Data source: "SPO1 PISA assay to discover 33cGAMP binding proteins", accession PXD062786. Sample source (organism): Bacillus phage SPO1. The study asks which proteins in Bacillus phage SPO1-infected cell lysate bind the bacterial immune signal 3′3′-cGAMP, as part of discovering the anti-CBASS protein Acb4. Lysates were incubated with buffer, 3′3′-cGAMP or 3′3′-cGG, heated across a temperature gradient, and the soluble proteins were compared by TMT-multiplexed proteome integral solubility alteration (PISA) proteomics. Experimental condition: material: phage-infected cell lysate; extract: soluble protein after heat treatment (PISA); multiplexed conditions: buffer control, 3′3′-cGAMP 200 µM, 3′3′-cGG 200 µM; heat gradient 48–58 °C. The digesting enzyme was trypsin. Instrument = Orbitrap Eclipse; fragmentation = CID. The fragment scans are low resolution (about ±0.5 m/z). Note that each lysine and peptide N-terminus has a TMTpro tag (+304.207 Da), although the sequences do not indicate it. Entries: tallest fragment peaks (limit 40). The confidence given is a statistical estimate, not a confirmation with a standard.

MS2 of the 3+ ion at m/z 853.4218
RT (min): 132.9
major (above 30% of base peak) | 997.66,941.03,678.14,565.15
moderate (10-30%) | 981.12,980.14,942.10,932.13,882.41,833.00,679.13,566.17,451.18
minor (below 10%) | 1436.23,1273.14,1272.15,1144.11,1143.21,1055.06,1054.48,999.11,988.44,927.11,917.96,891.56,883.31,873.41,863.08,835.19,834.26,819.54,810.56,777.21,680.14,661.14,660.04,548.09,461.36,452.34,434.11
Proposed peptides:
1. EGNDLFYEM[Dioxidation]SDSGVINK: strong
Modified residues: dioxidation on M9 | Elemental formula: C98[13C]14H174N22[15N]4O39S | Monoisotopic mass: 2557.2503 Da | Bond coverage: 9 of 16 | Observed mass: 2557.244 Da | Order taken from the database: E1-L5, M9-S12
Marked peaks: y1 = 451.18, y2 = 565.15, y3 = 678.14, y4 = 777.21, y5 = 834.26, b5 = 833.00, b6 = 980.14, b7 = 1143.21, b8 = 1272.15, b13++ = 891.56, b14++ = 941.03, b15++ = 997.66, y2-NH3 = 548.09, y3-NH3 = 661.14, b13-H2O++ = 882.41, y12++ or b12++ = 863.08, b14-H2O++ or b14-NH3++ = 932.13, y1 13C = 452.34, y2 13C = 566.17, y3 13C = 679.13, y5 13C = 835.19, b6 13C = 981.12